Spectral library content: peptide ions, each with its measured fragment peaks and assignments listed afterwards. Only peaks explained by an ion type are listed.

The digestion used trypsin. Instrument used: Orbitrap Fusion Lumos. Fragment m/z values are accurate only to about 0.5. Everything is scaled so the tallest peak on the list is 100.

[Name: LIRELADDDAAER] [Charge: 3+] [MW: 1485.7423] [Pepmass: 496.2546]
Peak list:
199.2;20 [a2] 304.2;26 [y2] 375.2;91 [y3] 376.0;17 [y3 M+1] 383.3;22 [b3] 406.4;22 [b7^2]
446.3;100 [y4] 464.0;20 [b8^2] 488.1;26 [y9^2] 490.3;20 [precursor-18^3] 512.4;41 [b4] 521.5;18 [b9^2]
561.2;75 [y5] 583.4;20 [b11-18^2] 597.5;18 [a5] 625.5;80 [b5] 631.0;68 [y11^2] 676.4;64 [y6]
678.5;21 [b6-18 or y12-18^2] 687.4;36 [y12^2] 696.5;78 [b6] 773.4;26 [y7-18] 791.4;97 [y7] 811.6;47 [b7]
862.4;27 [y8] 926.6;34 [b8] 1041.6;44 [b9]
ID confidence: confident, 99%

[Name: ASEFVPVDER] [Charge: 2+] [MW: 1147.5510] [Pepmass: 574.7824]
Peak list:
270.1;7 [b3-18] 288.1;9 [b3] 304.3;13 [y2] 308.2;7 [y5^2] 407.2;6 [a4] 417.2;4 [b4-18]
435.2;11 [b4] 518.3;5 [y4] 565.5;9 [precursor-18^2] 598.3;6 [y5-17] 615.3;100 [y5] 714.4;25 [y6]
861.6;24 [y7] 990.6;4 [y8]
ID confidence: confident, 99%

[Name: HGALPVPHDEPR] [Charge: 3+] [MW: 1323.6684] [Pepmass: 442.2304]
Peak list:
175.2;3 [y1] 195.1;5 [b2] 238.7;9 [b5^2] 248.2;3 [b3-18] 266.1;10 [b3] 272.2;31 [y2]
327.4;28 [y5^2] 375.8;62 [y6^2] 379.2;85 [b4] 401.2;13 [y3] 425.3;3 [y7^2] 473.8;10 [y8^2]
476.3;9 [b5] 516.3;31 [y4] 527.4;9 [b10^2] 530.4;4 [y9^2] 575.4;41 [b6] 576.3;2 [b6 M+1]
594.5;5 [y11^2] 636.3;3 [y5-17] 653.3;32 [y5] 672.5;2 [b7] 750.4;100 [y6] 849.6;3 [y7]
946.5;21 [y8]
ID confidence: confident, 99%

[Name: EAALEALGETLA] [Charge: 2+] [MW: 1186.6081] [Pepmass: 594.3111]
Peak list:
201.2;15 [b2] 203.1;35 [y2] 272.2;27 [b3] 304.2;11 [y3] 367.2;40 [b4-18] 385.3;32 [b4]
472.2;39 [y5-18] 496.2;60 [b5-18] 514.2;37 [b5] 567.3;88 [b6-18] 656.4;12 [y7-18] 670.4;21 [a7]
680.4;34 [b7-18] 698.4;100 [b7] 737.4;22 [b8-18] 755.5;44 [b8] 884.5;52 [b9] 967.5;74 [b10-18]
985.5;43 [b10]
ID confidence: confident, 99%

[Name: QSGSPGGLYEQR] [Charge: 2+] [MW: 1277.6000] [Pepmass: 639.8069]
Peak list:
175.2;2 [y1] 198.1;2 [b2-18] 216.1;3 [b2] 303.2;6 [y2] 342.2;6 [b4-18] 360.2;5 [b4]
432.2;4 [y3] 460.4;37 [y8^2] 554.3;3 [b7-17] 595.3;13 [y4] 631.1;67 [precursor-18^2] 666.4;2 [b8-18]
708.4;6 [y5] 765.5;12 [y6] 822.5;22 [y7] 902.5;3 [y8-17] 919.5;100 [y8] 958.5;4 [b10-18]
1006.6;9 [y9] 1063.6;30 [y10] 1150.6;12 [y11]
ID confidence: confident, 99%